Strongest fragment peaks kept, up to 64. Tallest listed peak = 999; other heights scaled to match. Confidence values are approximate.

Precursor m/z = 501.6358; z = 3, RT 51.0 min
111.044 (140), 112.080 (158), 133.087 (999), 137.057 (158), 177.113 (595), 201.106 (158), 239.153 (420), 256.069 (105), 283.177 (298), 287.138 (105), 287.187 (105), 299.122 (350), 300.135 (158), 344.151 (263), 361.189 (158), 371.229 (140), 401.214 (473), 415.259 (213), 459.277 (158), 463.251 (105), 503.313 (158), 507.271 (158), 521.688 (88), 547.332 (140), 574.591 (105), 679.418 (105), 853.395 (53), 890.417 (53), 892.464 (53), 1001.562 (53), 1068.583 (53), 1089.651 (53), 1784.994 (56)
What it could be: unidentified

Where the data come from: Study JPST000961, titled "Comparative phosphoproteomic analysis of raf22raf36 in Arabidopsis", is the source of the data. The sample analysed here came from Arabidopsis thaliana. Proteolysis was carried out with trypsin. Measurements were performed with TripleTOF 5600 as the instrument.